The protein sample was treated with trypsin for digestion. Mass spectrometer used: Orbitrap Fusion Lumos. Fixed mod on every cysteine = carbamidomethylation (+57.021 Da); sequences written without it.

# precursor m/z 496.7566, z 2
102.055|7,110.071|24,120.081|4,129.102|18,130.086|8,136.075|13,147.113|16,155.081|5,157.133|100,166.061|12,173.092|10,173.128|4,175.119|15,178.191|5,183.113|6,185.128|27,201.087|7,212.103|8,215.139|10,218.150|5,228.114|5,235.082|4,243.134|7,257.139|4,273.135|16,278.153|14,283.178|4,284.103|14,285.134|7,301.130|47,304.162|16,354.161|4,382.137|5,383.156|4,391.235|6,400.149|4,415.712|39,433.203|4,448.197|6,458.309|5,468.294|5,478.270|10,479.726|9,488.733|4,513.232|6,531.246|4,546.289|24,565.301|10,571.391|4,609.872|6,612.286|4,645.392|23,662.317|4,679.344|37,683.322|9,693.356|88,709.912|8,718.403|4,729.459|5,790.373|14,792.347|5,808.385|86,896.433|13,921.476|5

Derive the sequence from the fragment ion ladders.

The precursor, m/z 496.7566 with charge state 2+, has neutral mass 991.499 Da.

y series read C-terminus first; origin at water plus a proton (19.018):
y1 147.113: +128.095 = K
y2 278.153: +131.040 = M
y3 391.235: +113.082 = L/I
y4 478.270: +87.035 = S
y5 565.301: +87.031 = S
y6 679.344: +114.043 = N
y7 808.385: +129.041 = E
y8 921.476: +113.091 = L/I
Mass difference, last y ion to MH+: 71.03 = A

The match is the peptide ALENSSLMK. Its calculated mass is 991.501 Da. Telling L from I takes more than these masses.

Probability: 99%
Fragment annotation: y1 +K (147.11) | y2 +M (278.15) | y3 +L (391.24) | y4 +S (478.27) | y5 +S (565.30) | y6 +N (679.34) | y7 +E (808.39) | y8 +L (921.48) | b2 +AL (185.13) | y1-H2O (129.10) | y1-NH3 (130.09) | y6-NH3 (662.32) | y7-H2O (790.37) | a2 (157.13) | E immonium (102.06)
Likely also present: YHFLEER [z=2] - y1 (175.12) | b2 (301.13) | y2 (304.16) | y3 (433.20) | b3 (448.20) | y4 (546.29) | y5 (693.36)